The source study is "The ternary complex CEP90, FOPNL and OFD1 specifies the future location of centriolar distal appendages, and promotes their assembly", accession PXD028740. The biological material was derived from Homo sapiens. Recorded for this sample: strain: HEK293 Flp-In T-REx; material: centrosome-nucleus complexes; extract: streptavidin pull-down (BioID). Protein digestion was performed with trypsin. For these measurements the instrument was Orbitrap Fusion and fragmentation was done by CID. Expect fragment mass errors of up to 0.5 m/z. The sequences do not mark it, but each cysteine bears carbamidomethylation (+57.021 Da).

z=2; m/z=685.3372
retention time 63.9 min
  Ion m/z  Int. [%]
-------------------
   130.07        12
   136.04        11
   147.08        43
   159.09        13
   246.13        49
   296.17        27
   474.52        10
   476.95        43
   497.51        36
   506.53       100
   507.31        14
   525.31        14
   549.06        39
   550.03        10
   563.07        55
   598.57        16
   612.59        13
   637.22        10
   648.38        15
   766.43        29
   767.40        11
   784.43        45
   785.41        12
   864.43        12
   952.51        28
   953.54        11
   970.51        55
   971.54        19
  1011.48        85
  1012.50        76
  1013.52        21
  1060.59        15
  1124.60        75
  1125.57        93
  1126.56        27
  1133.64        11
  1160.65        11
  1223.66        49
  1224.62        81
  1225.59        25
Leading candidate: FSADKVDTM(ox)IVQ
Confidence in the match: 99%
Modified residues: oxidation on M9 | Elemental formula: C59H96N14O21S | Calculated mass: 1368.6595 Da | Explained intensity: 38% | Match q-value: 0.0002 | Protein match: Nucleolar protein 58 (NOP58, Q9Y2X3) | Observed mass: 1368.660 Da | Specificity: one end was not made by the enzyme
Marked peaks:
130.07 y1-17
147.08 y1
246.13 y2
506.53 b9^2+ or y4
563.07 b10^2+
648.38 b6
864.43 b8
1011.48 b9
1124.60 b10
1223.66 b11